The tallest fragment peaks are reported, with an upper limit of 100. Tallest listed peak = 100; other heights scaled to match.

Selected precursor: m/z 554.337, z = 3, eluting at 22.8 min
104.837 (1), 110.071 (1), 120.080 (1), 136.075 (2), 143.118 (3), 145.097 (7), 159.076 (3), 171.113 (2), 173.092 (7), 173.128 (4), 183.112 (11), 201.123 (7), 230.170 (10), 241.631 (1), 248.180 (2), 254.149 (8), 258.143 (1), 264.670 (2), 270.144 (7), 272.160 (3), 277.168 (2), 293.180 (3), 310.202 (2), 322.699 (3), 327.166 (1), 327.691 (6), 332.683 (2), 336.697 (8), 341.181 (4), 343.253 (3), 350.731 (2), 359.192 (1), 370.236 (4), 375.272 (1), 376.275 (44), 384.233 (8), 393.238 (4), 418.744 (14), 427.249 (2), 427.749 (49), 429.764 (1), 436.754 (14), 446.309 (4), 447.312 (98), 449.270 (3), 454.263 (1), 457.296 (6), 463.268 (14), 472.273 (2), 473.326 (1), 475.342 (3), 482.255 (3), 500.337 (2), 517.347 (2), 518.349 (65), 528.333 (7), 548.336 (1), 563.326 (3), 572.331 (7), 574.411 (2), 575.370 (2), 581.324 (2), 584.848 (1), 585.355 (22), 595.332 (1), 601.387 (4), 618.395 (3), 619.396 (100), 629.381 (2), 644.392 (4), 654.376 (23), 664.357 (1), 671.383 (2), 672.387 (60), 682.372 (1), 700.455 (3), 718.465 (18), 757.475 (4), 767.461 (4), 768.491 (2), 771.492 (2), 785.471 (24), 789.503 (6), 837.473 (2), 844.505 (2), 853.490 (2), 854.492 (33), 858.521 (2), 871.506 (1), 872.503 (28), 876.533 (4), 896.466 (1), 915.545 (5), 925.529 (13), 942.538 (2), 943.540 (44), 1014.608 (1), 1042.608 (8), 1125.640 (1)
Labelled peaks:
* 376.28 = y1+
* 447.31 = y2+
* 518.35 = y3+
* 619.40 = y4+
* 310.20 = y4++
* 718.47 = y5+
* 789.50 = y6+
* 876.53 = y7+
* 343.25 = b1+
* 457.30 = b2+
* 528.33 = b3+
* 585.36 = b4+
* 672.39 = b5+
* 785.47 = b6+
* 872.50 = b7+
* 943.54 = b8+
* 1042.61 = b9+
* 601.39 = y4-H2O+
* 700.46 = y5-H2O+
* 350.73 = y5-H2O++
* 771.49 = y6-H2O+
* 858.52 = y7-H2O+
* 429.76 = y7-H2O++
* 654.38 = b5-H2O+
* 767.46 = b6-H2O+
* 854.49 = b7-H2O+
* 925.53 = b8-H2O+
* 1125.64 = b10-H2O+
* 500.34 = a3+
* 644.39 = a5+
* 757.48 = a6+
* 844.51 = a7+
* 915.55 = a8+
* 1014.61 = a9+
* 548.34 = precursor-H2O+++
* 143.12 = internal AV-CO
* 145.10 = internal TA-CO
* 159.08 = internal SA
* 171.11 = internal AV
* 173.09 = internal TA
* 173.13 = internal SL-CO
* 183.11 = internal SL-H2O
* 201.12 = internal SL
* 254.15 = internal LSA-H2O
* 258.14 = internal GSL
* 272.16 = internal LSA
* 359.19 = internal SLSA
* 230.17 = intact tag
ID: (+229.16)-LNAGSLSAVTAAK(+229.16) - 0.99
Chemical formula: C67[13C]8H131N17[15N]2O22
Calculated monoisotopic mass: 1659.9925 Da
Backbone bonds with an ion: 12 of 12
Protein: Probable electron transfer flavoprotein subunit alpha (CTHT_0034170, G0S648)
Neutral mass: 1659.989 Da
Stretches of unproven order: none

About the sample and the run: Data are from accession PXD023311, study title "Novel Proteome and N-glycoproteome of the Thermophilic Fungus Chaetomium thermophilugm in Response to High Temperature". The material is from Thermochaetoides thermophila. Sample details: strain: CGMCC 3.17990; material: mycelium; medium: CCM medium; time: 3 days growth; temperature: 30, 50 and 55 °C mixed in one TMT set; fraction: 6. The proteins had been digested by trypsin. Instrument: Q Exactive Plus; fragmentation: HCD.